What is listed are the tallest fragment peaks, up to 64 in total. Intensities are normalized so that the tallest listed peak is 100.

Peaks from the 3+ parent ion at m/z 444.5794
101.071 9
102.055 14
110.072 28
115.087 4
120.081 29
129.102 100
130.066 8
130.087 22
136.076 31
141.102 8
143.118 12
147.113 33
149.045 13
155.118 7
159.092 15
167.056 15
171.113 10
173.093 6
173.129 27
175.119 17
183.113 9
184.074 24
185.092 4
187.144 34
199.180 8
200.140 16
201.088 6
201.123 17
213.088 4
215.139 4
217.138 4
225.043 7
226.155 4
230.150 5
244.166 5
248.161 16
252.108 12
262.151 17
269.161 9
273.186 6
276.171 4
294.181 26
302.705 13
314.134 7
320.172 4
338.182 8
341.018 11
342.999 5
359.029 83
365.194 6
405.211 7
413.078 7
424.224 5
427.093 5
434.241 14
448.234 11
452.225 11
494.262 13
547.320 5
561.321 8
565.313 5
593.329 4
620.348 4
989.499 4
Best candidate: TLKPDTEIWTK
Conf.: 0.99
Lower-ranked matches: none
Modified residues: none; Molecular formula: C61H98N14O19; Monoisotopic mass: 1330.7133 Da; Precursor mass error: +2.3 ppm; Share of listed intensity explained: 30%; Bond coverage: 6 of 10; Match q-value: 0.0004; Protein: DUF636 domain-containing protein (NCU01424, Q1K6L7); Protein positions: 108-118; Taxon: Neurospora crassa; Observed mass: 1330.716 Da; Order taken from the database: T1-L2, P4-E7
Peak labels: 129.102 y1-H2O | 187.144 a2 | 147.113 y1 | 130.087 y1-NH3 | 248.161 y2 | 159.092 imm(W) | 102.055 imm(E) | 434.241 y3 | 230.150 y2-H2O | 547.320 y4 | 989.499 y8 | 215.139 b2 | 320.172 b6-NH3++

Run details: Organism(s): Neurospora crassa. The protein sample was treated with trypsin for digestion. Source instrument: Q Exactive.